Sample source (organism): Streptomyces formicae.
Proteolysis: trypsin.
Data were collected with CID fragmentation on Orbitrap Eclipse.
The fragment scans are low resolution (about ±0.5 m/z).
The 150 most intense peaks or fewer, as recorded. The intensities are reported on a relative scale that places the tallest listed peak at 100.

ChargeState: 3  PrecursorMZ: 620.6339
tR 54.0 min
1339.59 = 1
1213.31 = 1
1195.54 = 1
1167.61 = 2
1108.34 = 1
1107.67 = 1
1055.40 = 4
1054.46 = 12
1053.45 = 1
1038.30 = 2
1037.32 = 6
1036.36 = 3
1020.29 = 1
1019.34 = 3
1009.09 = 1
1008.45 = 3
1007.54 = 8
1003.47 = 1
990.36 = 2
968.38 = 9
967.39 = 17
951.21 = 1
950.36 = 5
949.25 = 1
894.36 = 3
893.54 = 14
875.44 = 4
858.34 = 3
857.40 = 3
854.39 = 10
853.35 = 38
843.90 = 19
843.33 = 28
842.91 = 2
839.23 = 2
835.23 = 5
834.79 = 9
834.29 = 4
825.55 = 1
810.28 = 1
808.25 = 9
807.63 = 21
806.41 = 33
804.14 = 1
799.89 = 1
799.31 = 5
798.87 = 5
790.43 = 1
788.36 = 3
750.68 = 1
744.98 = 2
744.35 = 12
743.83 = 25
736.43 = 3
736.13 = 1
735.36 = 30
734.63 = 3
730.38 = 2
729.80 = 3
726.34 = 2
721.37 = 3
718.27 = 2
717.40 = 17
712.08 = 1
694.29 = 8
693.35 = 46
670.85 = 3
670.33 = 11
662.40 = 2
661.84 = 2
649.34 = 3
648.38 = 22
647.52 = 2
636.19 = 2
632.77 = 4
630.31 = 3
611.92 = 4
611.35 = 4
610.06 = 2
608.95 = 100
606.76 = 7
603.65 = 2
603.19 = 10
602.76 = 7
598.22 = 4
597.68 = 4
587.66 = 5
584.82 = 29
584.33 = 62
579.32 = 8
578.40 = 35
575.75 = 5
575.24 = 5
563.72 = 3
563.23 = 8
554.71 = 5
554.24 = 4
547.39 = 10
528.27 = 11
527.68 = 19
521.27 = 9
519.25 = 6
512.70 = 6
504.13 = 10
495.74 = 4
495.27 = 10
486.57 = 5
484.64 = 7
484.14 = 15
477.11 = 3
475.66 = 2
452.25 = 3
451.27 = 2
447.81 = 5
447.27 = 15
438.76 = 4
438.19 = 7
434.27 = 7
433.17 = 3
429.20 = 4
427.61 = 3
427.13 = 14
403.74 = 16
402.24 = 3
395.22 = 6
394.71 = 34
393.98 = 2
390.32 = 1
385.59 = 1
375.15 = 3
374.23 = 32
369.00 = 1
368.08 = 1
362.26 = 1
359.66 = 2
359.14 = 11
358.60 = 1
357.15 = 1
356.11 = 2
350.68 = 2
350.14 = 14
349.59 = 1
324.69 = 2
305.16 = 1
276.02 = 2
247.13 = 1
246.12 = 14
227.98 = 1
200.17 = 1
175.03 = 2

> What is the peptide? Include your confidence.
[TMTpro]-ELTSASNC[Carbamidomethyl]DGFQAR [99%]

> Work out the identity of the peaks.
175.03 (y_1), 246.12 (y_2), 374.23 (y_3), 521.27 (y_4), 578.40 (y_5), 693.35 (y_6), 853.35 (y_7), 427.13 (y_7^2), 967.39 (y_8), 484.14 (y_8^2), 1054.46 (y_9), 527.68 (y_9^2), 563.23 (y_10^2), 606.76 (y_11^2), 434.27 (b_1), 547.39 (b_2), 648.38 (b_3), 735.36 (b_4), 806.41 (b_5), 403.74 (b_5^2), 893.54 (b_6), 447.27 (b_6^2), 1007.54 (b_7), 584.33 (b_8^2), 670.33 (b_10^2), 743.83 (b_11^2), 808.25 (b_12^2), 843.33 (b_13^2), 717.40 (b_4-H2O), 875.44 (b_6-H2O), 495.27 (b_7-H2O^2), 375.15 (y_3+i), 579.32 (y_5+i), 649.34 (b_3+i), 694.29 (y_6+i), 718.27 (b_4-H2O+i), 854.39 (y_7+i), 894.36 (b_6+i), 968.38 (y_8+i), 1008.45 (b_7+i), 1055.40 (y_9+i)

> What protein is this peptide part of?
Serine--tRNA ligase (serS, A0ABY3X2E1), residues 348 to 361.